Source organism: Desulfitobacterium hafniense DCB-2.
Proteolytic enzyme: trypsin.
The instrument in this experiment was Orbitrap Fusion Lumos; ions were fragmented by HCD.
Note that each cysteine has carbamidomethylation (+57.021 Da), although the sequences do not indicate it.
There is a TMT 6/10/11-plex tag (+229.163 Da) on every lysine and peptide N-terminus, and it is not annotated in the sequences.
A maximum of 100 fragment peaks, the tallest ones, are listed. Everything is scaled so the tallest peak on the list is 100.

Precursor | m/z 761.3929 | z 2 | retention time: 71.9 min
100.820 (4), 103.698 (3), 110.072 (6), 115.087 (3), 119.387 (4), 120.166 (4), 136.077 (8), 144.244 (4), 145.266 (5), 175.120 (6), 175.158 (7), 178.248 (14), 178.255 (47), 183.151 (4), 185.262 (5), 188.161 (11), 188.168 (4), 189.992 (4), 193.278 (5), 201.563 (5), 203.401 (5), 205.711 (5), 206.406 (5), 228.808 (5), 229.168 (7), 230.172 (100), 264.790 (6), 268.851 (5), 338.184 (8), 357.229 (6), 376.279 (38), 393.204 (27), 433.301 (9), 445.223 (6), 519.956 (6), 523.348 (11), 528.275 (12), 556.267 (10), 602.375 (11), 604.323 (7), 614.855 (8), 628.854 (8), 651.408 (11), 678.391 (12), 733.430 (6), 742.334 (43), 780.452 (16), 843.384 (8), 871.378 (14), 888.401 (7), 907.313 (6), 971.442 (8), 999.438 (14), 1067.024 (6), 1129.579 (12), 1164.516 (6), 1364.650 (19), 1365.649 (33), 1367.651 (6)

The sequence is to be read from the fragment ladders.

At charge 2+, a precursor m/z of 761.3929 gives a neutral mass of 1520.771 Da.

We read the y series from the C-terminus, starting from water plus a proton (19.018):
y1 376.279: +357.261 = K(+229.16)
y2 523.348: +147.069 = F
y3 651.408: +128.060 = Q
y4 780.452: +129.044 = E
y? 1129.579: +349.127 = a gap consistent with W + Y
Gap between the last y ion and the whole peptide (MH+): 392.20 = M(+31.99) with the terminal +229.16

Reading the b ions from the N-terminus, with a proton (1.007) as the start:
b1 393.204: +392.197 = M(+31.99) with the terminal +229.16
b2 556.267: +163.063 = Y
b? 742.334: +186.067 = a gap consistent with W, or A + D, or E + G
b? 871.378: +129.044 = E
b? 999.438: +128.060 = Q
Subtract the last b ion from the whole peptide (MH+, less water): 504.33 = a gap consistent with F + K(+229.16)

Putting the steps together: M[Dioxidation]Y<186.067>EQFK. This is not a full sequence.

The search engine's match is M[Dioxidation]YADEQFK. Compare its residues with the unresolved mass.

186.067 Da is AD, whose residues add up to 186.064.
Calculated mass 1520.759 Da; observed 1520.771 Da.

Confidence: probable, 90%
Peak identities: 376.279 is y1, 523.348 is y2, 651.408 is y3, 780.452 is y4, 1129.579 is y7, 393.204 is b1, 556.267 is b2, 742.334 is b4, 871.378 is b5, 999.438 is b6, 528.275 is a2, 843.384 is a5, 971.442 is a6, 136.077 is imm Y, 230.172 is whole tag